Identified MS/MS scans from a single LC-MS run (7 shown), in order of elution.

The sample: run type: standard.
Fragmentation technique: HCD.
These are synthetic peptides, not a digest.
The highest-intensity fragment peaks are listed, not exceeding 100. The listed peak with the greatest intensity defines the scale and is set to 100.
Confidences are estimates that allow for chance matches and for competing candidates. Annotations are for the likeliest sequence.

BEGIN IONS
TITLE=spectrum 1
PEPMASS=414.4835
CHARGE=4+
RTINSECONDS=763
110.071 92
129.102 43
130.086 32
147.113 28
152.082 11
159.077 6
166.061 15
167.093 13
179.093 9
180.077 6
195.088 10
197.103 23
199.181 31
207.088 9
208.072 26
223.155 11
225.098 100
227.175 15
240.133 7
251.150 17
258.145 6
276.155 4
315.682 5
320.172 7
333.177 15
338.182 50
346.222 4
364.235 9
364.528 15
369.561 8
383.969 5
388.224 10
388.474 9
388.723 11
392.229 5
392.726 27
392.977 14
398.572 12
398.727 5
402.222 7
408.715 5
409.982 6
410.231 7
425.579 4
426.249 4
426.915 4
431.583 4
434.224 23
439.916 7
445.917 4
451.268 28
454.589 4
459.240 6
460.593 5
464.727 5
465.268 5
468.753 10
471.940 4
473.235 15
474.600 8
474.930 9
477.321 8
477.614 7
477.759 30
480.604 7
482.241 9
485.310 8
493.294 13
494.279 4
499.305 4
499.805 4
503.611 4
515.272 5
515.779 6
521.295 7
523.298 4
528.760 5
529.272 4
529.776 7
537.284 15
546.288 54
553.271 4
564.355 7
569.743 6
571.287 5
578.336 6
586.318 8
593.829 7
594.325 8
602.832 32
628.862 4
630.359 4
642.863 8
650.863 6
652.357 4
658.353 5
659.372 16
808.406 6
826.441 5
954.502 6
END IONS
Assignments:
y1 +K: 147.113
y2 +E: 276.155
y3 +G: 333.177
y3²⁺: 167.093
y4 +T: 434.224
y5 +H: 571.287
y8 +QRV: 954.502
y8²⁺: 477.759
y9²⁺ +H: 546.288
y9³⁺: 364.528
y10²⁺ +I: 602.832
y10³⁺: 402.222
y11²⁺ +L: 659.372
y11³⁺: 439.916
y12³⁺ +L: 477.614
y13³⁺ +H: 523.298
y13⁴⁺: 392.726
b2 +SH: 225.098
b3 +L: 338.182
b4 +L: 451.268
b5 +I: 564.355
b8²⁺ +HQR: 493.294
b12³⁺: 460.593
b13³⁺ +E: 503.611
y1-H2O: 129.102
y1-NH3: 130.086
y2-H2O: 258.145
y5-H2O: 553.271
y8-H2O²⁺: 468.753
y9-H2O²⁺: 537.284
y10-H2O²⁺: 593.829
y10-NH3²⁺: 594.325
y11-NH3²⁺: 650.863
b2-H2O: 207.088
b3-H2O: 320.172
a2: 197.103
precursor-H2O⁴⁺: 409.982
precursor-NH3⁴⁺: 410.231
internal-TG: 159.077
internal-LL-CO: 199.181
internal-HL-CO: 223.155
internal-LL: 227.175
internal-HL: 251.150
internal-HLL: 364.235
internal-HLLI: 477.321
internal-HQRV: 521.295
immonium H: 110.071
y13⁴⁺ isotope: 392.977
Proposed peptides:
1. SHLLIHQRVHTGEK (0.99)

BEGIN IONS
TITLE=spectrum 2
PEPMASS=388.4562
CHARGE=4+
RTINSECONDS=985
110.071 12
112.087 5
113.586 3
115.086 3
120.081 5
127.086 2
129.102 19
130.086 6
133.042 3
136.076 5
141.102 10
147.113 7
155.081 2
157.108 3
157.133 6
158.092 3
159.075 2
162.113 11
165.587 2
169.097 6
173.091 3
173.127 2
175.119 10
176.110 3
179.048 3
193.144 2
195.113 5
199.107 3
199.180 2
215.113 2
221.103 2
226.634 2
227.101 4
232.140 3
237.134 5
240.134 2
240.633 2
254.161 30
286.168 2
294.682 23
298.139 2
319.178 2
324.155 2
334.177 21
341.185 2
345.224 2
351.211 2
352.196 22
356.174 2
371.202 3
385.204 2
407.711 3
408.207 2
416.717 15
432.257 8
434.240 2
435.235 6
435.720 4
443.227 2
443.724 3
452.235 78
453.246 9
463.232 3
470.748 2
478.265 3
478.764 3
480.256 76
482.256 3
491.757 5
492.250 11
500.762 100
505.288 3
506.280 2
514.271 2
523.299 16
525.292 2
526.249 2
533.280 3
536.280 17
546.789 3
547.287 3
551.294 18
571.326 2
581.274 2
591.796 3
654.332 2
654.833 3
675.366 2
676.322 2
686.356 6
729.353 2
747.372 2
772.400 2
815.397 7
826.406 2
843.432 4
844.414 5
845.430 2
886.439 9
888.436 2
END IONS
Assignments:
y1 +R: 175.119
y2 +G: 232.140
y3 +L: 345.224
y4 +S: 432.257
y5²⁺ +R: 294.682
y6²⁺ +D: 352.196
y7²⁺ +E: 416.717
y8²⁺ +A: 452.235
y9²⁺ +P: 500.762
y9³⁺: 334.177
y10²⁺ +A: 536.280
b2 +RP: 254.161
b3 +P: 351.211
b3²⁺: 176.110
b4 +E: 480.256
b4²⁺: 240.633
b5 +A: 551.294
y1-H2O: 157.108
y1-NH3: 158.092
y2-NH3: 215.113
y5-NH3: 571.326
y5-NH3²⁺: 286.168
y6-NH3: 686.356
y7-NH3: 815.397
y7-H2O²⁺: 407.711
y7-NH3²⁺: 408.207
y8-NH3: 886.439
y8-H2O²⁺: 443.227
y8-NH3²⁺: 443.724
y9-H2O²⁺: 491.757
y9-NH3²⁺: 492.250
y11-H2O²⁺: 591.796
b2-NH3: 237.134
b4-NH3: 463.232
b5-H2O: 533.280
a5: 523.299
internal-AP-CO: 141.102
internal-AP: 169.097
internal-PP: 195.113
internal-PE-CO: 199.107
internal-PE: 227.101
internal-APA: 240.134
internal-PEA: 298.139
internal-PPE: 324.155
immonium R-NH3: 112.087
Proposed peptides:
1. RPPEAPAEDRSLGR (0.99)

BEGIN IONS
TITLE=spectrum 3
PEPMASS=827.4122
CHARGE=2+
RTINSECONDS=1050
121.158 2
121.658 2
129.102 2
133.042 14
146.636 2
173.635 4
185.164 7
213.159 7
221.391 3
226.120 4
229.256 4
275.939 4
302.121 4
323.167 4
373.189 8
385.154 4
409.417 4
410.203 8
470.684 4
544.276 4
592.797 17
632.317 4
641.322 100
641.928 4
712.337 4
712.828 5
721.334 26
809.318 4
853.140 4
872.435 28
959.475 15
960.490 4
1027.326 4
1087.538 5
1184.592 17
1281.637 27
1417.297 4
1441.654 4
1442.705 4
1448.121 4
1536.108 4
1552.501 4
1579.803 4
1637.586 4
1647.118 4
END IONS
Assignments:
y7: 872.435
y8 +S: 959.475
y9 +Q: 1087.538
y9²⁺: 544.276
y10 +P: 1184.592
y10²⁺: 592.797
y11 +P: 1281.637
y11²⁺: 641.322
y12 +C(+57.02): 1441.654
y12²⁺: 721.334
b2 +IV: 213.159
b3 +C(+57.02): 373.189
y11-H2O²⁺: 632.317
y12-H2O²⁺: 712.337
y12-NH3²⁺: 712.828
a2: 185.164
internal-PQ: 226.120
internal-PPQS: 410.203
immonium C(cam): 133.042
Proposed peptides:
1. IVC(+57.02)PPQSPPKNC(+57.02)TR (0.90)

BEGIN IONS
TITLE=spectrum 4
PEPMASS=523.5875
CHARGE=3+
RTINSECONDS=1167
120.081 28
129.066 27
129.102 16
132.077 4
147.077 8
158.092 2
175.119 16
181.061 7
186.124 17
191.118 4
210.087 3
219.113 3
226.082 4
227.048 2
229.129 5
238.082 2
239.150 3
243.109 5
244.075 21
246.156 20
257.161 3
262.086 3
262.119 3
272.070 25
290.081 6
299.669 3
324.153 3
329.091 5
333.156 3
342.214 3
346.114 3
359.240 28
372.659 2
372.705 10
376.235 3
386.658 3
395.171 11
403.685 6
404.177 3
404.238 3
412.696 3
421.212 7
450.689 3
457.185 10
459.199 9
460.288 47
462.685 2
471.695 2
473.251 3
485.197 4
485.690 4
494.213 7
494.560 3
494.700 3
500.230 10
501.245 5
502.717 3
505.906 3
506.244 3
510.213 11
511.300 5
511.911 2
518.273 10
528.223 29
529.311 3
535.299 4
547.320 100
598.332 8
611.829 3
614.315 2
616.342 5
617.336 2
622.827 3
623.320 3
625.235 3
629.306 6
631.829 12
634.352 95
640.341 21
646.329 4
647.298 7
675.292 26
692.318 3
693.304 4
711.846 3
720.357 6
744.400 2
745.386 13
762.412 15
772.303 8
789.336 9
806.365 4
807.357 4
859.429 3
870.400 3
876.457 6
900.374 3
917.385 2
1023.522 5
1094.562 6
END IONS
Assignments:
y1 +R: 175.119
y2 +A: 246.156
y3 +L: 359.240
y4 +T: 460.288
y5 +S: 547.320
y6 +S: 634.352
y7 +Q: 762.412
y8 +N: 876.457
y9 +F: 1023.522
y10 +A: 1094.562
y11²⁺ +K: 611.829
y12²⁺ +G: 640.341
y13²⁺ +C(+57.02): 720.357
b2 +EC(+57.02): 290.081
b6: 693.304
b7²⁺ +N: 404.177
y1-NH3: 158.092
y2-NH3: 229.129
y3-NH3: 342.214
y5-H2O: 529.311
y6-H2O: 616.342
y7-H2O: 744.400
y7-NH3: 745.386
y7-H2O²⁺: 372.705
y8-NH3: 859.429
y12-NH3²⁺: 631.829
y13-NH3²⁺: 711.846
b2-H2O: 272.070
b3-H2O: 329.091
b4-H2O: 457.185
b5-H2O: 528.223
b6-H2O: 675.292
b7-H2O: 789.336
b7-H2O²⁺: 395.171
b8-H2O: 917.385
b8-H2O²⁺: 459.199
b9-H2O²⁺: 502.717
a2: 262.086
internal-GK: 186.124
internal-AF-CO: 191.118
internal-AF: 219.113
internal-NQ: 243.109
internal-GKA: 257.161
internal-FN: 262.119
internal-AFN: 333.156
immonium F: 120.081
Proposed peptides:
1. EC(+57.02)GKAFNQSSTLAR (0.99)

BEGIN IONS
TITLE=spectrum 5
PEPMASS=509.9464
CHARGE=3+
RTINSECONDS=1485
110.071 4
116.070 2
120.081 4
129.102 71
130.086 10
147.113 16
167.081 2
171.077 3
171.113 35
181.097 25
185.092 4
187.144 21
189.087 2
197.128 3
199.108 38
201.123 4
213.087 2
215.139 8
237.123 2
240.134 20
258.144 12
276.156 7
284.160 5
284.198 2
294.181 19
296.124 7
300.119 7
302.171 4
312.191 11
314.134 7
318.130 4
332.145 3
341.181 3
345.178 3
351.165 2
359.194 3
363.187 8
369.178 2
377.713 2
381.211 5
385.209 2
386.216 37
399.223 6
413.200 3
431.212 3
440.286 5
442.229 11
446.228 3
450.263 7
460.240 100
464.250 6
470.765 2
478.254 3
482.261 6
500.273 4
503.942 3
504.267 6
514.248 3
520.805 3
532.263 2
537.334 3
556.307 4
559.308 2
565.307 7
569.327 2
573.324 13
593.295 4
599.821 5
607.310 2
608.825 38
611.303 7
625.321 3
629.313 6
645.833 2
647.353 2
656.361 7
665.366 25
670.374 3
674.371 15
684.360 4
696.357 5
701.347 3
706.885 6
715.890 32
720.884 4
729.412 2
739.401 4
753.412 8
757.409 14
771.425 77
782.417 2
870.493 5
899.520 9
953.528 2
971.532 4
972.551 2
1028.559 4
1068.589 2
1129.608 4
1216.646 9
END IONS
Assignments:
y1 +K: 147.113
y2 +E: 276.156
y3 +S: 363.187
y4 +P: 460.240
y5 +I: 573.324
y6 +T: 674.371
y7 +P: 771.425
y7²⁺: 386.216
y8 +K: 899.520
y8²⁺: 450.263
y9 +E: 1028.559
y10 +T: 1129.608
y10²⁺: 565.307
y11 +S: 1216.646
y11²⁺: 608.825
y12²⁺ +I: 665.366
y13²⁺ +T: 715.890
b2 +PT: 199.108
b3 +I: 312.191
b4 +S: 399.223
b5 +T: 500.273
b6 +E: 629.313
b7 +K: 757.409
b9²⁺ +PT: 478.254
b10 +I: 1068.589
y1-H2O: 129.102
y1-NH3: 130.086
y2-H2O: 258.144
y3-H2O: 345.178
y4-H2O: 442.229
y6-H2O: 656.361
y7-H2O: 753.412
y11-H2O²⁺: 599.821
y13-H2O²⁺: 706.885
b2-H2O: 181.097
b3-H2O: 294.181
b4-H2O: 381.211
b5-H2O: 482.261
b6-H2O: 611.303
b7-H2O: 739.401
a2: 171.113
a3: 284.198
a7: 729.412
precursor-H2O³⁺: 503.942
precursor-NH3³⁺: 504.267
internal-PS-H2O: 167.081
internal-ST-H2O: 171.077
internal-PS: 185.092
internal-TI-CO: 187.144
internal-ST: 189.087
internal-TI-H2O: 197.128
internal-IS: 201.123
internal-TI: 215.139
internal-TIS-H2O: 284.160
internal-PSE-H2O: 296.124
internal-STE-H2O: 300.119
internal-TIS: 302.171
internal-PSE: 314.134
internal-STE: 318.130
internal-TEK-H2O: 341.181
internal-TEK: 359.194
internal-ISTE: 431.212
internal-KPTI: 440.286
internal-STEK: 446.228
internal-PTIPSE: 625.321
Proposed peptides:
1. PTISTEKPTIPSEK (0.99)

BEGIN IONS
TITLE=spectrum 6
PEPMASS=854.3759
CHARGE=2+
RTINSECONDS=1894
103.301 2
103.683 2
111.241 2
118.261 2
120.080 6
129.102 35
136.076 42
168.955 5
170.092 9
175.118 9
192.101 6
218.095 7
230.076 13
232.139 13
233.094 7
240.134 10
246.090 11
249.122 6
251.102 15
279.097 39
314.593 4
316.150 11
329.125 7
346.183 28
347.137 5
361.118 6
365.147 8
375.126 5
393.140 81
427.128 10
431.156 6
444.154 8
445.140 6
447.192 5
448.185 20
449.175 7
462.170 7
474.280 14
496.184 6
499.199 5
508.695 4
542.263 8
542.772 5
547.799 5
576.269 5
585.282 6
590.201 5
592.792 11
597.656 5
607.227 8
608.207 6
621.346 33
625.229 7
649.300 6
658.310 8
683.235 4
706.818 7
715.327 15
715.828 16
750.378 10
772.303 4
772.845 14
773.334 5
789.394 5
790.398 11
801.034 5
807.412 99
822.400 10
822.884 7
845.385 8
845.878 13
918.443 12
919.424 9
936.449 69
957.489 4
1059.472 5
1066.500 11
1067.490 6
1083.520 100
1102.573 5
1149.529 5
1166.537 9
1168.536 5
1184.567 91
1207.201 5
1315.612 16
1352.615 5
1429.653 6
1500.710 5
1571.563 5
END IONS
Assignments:
y1 +R: 175.118
y2 +G: 232.139
y3 +N: 346.183
y4 +K: 474.280
y5 +F: 621.346
y6 +E: 750.378
y7 +G: 807.412
y8 +E: 936.449
y9 +F: 1083.520
y9²⁺: 542.263
y10 +T: 1184.567
y10²⁺: 592.792
y11 +M: 1315.612
y11²⁺: 658.310
y12 +N: 1429.653
y12²⁺: 715.327
y13²⁺ +D: 772.845
b2 +YD: 279.097
b3 +N: 393.140
b5 +MT: 625.229
b6 +F: 772.303
y7-H2O: 789.394
y7-NH3: 790.398
y8-H2O: 918.443
y8-NH3: 919.424
y9-NH3: 1066.500
y10-H2O: 1166.537
y11-H2O²⁺: 649.300
y12-NH3²⁺: 706.818
b3-H2O: 375.126
b5-H2O: 607.227
b5-NH3: 608.207
a2: 251.102
a3: 365.147
precursor-H2O²⁺: 845.385
internal-NM-CO: 218.095
internal-DN: 230.076
internal-MT: 233.094
internal-NM: 246.090
internal-TF: 249.122
internal-NMT-H2O: 329.125
internal-NMT: 347.137
internal-DNM: 361.118
immonium F: 120.080
immonium Y: 136.076
y12²⁺ isotope: 715.828
Proposed peptides:
1. YDNMTFEGEFKNGR (0.99)

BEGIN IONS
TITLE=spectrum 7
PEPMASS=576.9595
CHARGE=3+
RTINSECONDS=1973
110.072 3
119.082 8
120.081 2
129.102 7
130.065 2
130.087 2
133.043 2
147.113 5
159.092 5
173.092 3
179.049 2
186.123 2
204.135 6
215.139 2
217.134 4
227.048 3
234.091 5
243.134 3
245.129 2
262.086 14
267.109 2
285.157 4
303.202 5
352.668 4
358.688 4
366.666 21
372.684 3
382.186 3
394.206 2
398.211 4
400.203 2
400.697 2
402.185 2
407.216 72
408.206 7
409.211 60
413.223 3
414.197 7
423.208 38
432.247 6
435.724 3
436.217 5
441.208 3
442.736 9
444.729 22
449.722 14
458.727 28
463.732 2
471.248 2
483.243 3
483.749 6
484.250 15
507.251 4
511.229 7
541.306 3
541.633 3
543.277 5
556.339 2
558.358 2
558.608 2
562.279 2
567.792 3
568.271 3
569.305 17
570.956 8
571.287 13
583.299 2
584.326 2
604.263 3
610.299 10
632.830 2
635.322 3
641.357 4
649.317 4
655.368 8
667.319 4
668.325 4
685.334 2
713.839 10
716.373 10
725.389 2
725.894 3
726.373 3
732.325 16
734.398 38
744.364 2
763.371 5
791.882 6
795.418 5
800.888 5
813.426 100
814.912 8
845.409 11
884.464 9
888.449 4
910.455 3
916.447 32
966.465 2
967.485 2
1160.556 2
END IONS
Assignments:
y1 +K: 147.113
y2 +G: 204.135
y3 +V: 303.202
y4 +E: 432.247
y5 +H: 569.305
y5²⁺: 285.157
y6 +F: 716.373
y6²⁺: 358.688
y7 +P: 813.426
y7²⁺: 407.216
y8 +A: 884.464
y8²⁺: 442.736
y11²⁺ +RQL: 641.357
y12²⁺ +W: 734.398
y13³⁺ +C(+57.02): 543.277
b2 +TC(+57.02): 262.086
b4 +WR: 604.263
b5 +Q: 732.325
b5²⁺: 366.666
b6 +L: 845.409
b6²⁺: 423.208
b7 +A: 916.447
b7²⁺: 458.727
b8²⁺ +P: 507.251
b10²⁺ +FH: 649.317
b11²⁺ +E: 713.839
b12²⁺ +V: 763.371
b13²⁺ +G: 791.882
y1-H2O: 129.102
y1-NH3: 130.087
y2-H2O: 186.123
y7-H2O: 795.418
y7-H2O²⁺: 398.211
y12-H2O²⁺: 725.389
b7-H2O²⁺: 449.722
a2: 234.091
a7: 888.449
precursor-H2O³⁺: 570.956
precursor-NH3³⁺: 571.287
internal-PF-CO: 217.134
internal-PF: 245.129
internal-HE: 267.109
internal-PFH: 382.186
internal-WRQ: 471.248
internal-PFHE: 511.229
internal-WRQL: 584.326
internal-PFHEV: 610.299
internal-PFHEVG: 667.319
immonium H: 110.072
immonium F: 120.081
immonium C(cam): 133.043
immonium W: 159.092
y12-H2O²⁺ isotope: 725.894
Proposed peptides:
1. TC(+57.02)WRQLAPFHEVGK (0.99)